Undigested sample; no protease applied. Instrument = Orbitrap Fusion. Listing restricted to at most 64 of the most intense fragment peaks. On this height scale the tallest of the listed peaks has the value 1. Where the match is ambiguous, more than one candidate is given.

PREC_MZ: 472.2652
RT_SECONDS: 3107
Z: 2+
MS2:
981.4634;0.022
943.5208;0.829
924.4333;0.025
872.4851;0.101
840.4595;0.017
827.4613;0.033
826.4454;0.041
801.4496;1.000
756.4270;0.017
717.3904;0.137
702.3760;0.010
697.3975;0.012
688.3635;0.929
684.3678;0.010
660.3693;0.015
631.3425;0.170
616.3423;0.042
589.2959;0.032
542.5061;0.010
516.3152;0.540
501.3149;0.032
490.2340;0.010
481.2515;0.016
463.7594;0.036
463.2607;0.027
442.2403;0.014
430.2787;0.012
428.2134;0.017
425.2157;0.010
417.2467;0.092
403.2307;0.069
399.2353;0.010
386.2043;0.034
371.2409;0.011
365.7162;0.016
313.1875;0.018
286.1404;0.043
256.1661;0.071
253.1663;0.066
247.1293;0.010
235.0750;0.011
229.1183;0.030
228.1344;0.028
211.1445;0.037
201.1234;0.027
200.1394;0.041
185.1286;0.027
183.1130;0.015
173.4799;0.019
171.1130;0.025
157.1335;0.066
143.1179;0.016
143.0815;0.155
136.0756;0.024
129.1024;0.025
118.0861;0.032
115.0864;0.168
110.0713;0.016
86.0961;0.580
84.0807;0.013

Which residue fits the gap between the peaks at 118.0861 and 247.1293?
The two peaks differ by 129.0432; this matches glutamate (E), residue mass 129.0426.

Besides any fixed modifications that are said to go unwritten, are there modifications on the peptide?
No, none.

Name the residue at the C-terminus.
Valine, written V.

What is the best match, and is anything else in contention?
AALGDIREV [confident]

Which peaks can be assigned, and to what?
L/I immonium 86.0961, a2 115.0864, y1 118.0861, b2 143.0815, internal LG-CO 143.1179, internal AL-CO 157.1335, internal LG 171.1130, internal AL 185.1286, y2-H2O 229.1183, y2 247.1293, b3 256.1661, internal LGD 286.1404, b4 313.1875, y3-NH3 386.2043, internal IRE 399.2353, y3 403.2307, b5 428.2134, internal GDIR 442.2403, parent-H2O^2 463.2607, y4 516.3152, y5 631.3425, y6 688.3635, b7 697.3975, y7 801.4496, b8 826.4454, y8 872.4851, parent 943.5208